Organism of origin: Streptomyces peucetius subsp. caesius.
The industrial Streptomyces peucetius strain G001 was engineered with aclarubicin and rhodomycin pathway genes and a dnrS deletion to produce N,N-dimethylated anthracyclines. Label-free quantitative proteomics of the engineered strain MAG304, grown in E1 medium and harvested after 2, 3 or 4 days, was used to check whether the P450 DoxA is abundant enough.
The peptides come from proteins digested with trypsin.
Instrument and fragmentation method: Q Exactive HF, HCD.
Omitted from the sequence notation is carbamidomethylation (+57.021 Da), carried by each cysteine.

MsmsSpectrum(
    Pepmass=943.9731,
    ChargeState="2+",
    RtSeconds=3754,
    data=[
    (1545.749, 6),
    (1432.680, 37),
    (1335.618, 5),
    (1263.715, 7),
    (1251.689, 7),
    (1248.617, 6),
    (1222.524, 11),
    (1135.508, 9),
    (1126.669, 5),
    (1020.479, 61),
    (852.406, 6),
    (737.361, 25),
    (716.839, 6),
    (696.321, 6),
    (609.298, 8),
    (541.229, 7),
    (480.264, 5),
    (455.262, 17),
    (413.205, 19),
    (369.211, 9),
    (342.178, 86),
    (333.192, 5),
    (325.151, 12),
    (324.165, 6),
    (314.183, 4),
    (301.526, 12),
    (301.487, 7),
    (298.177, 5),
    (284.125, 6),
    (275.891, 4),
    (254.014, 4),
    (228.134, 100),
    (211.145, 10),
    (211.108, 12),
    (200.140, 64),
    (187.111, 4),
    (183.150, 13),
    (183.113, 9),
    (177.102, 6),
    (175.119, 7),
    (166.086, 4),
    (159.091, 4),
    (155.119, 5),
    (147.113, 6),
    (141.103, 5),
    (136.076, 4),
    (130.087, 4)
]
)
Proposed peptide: NINLPLSDPADGAEFWK, 99%
Elemental formula: C86H127N21O27
Calculated mass: 1885.9210 Da
Precursor mass error: +5.6 ppm
Matched intensity: 82%
Bond coverage: 12 of 16
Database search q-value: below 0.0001
Precursor neutral mass: 1885.932 Da
Order not shown by the fragments: N1-I2, P9-D11, G12-A13
What each peak is: 228.134: b2 | 342.178: b3 | 200.140: a2 | 1020.479: y9 | 1432.680: y13 | 737.361: y6 | 413.205: internal-PLSD | 455.262: b4 | 183.150: internal-LP-CO | 211.108: b2-NH3 | 325.151: b3-NH3 | 1222.524: y11 | 211.145: internal-LP | 1135.508: y10 | 609.298: y4 | 541.229: internal-PADGAE | 284.125: internal-DPA | 147.113: y1 | 1545.749: y14 | 324.165: b3-H2O | 716.839: y13²⁺ | 333.192: y2 | 1335.618: y12 | 480.264: y3 | 298.177: internal-PLS | 130.087: y1-NH3 | 314.183: a3 | 159.091: imm(W)